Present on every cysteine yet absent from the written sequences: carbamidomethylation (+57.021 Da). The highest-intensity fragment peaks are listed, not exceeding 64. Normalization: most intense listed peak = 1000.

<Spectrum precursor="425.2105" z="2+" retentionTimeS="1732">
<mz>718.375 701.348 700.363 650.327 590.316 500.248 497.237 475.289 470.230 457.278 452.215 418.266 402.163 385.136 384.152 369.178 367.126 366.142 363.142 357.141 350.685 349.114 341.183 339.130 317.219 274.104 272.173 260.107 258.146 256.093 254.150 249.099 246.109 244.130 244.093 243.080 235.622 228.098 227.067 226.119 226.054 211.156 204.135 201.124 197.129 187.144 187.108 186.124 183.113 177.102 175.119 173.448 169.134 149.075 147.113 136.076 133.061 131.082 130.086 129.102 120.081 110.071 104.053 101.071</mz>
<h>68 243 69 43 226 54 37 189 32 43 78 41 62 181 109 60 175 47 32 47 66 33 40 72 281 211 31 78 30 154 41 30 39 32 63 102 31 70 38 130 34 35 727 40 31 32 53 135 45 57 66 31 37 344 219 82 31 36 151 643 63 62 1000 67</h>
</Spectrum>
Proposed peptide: MQDGTIGK
Reliability: confident, 99%
Lower-ranked matches: none close
Calculated mass: 848.4062 Da | Mass error: +0.3 ppm | Cleavages seen: 7 of 7 | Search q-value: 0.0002 | Organism: Fusobacterium nucleatum | Order taken from the database: none
Ions assigned: 147.113 [y1 +K]; 204.135 [y2 +G]; 317.219 [y3 +I]; 418.266 [y4 +T]; 475.289 [y5 +G]; 590.316 [y6 +D]; 718.375 [y7 +Q]; 260.107 [b2 +MQ]; 129.102 [y1-18]; 130.086 [y1-17]; 186.124 [y2-18]; 187.108 [y2-17]; 201.124 [y4-17^2]; 457.278 [y5-18]; 700.363 [y7-18]; 701.348 [y7-17]; 350.685 [y7-18^2]; 243.080 [b2-17]; 244.093 [internal QD]; 256.093 [internal DGT-18]; 274.104 [internal DGT]; 402.163 [internal QDGT]; 101.071 [imm(Q)]; 104.053 [imm(M)]

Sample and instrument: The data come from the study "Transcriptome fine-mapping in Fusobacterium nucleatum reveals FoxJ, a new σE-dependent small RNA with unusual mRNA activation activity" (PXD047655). Sample species: Fusobacterium nucleatum subsp. nucleatum ATCC 23726. The sample: strain: ATCC 23726; material: cells; genome: NZ_CP028109.1. The digest was prepared with trypsin. MS/MS on Orbitrap Fusion, fragmentation by HCD.